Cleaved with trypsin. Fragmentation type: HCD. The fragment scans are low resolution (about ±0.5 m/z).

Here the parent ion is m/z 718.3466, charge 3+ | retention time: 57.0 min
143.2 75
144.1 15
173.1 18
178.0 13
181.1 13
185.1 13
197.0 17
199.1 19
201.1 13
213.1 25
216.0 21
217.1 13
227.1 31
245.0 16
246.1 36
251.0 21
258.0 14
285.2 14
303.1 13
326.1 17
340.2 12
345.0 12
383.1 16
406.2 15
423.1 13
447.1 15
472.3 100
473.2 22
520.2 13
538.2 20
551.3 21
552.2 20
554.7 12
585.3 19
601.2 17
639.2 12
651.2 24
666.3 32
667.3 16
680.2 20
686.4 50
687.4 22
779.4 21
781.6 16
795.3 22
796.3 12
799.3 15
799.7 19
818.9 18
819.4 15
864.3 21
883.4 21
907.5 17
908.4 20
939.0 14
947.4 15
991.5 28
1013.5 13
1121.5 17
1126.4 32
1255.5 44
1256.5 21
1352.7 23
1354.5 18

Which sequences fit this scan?
LHGDEQDSEDEVLTLPEVK
Confidence: 0.99

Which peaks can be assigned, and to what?
246.1 = y2 +VK, 472.3 = y4 +PE, 585.3 = y5 +L, 686.4 = y6 +T, 799.3 = y7 +L, 251.0 = b2 +LH, 423.1 = b4 +GD, 680.2 = b6 +EQ, 795.3 = b7 +D, 1126.4 = b10 +SED, 1255.5 = b11 +E, 1354.5 = b12 +V, 864.3 = b8-H2O, 554.7 = b10-H2O++, 473.2 = y4 M+1, 687.4 = y6 M+1, 796.3 = b7 M+1, 1256.5 = b11 M+1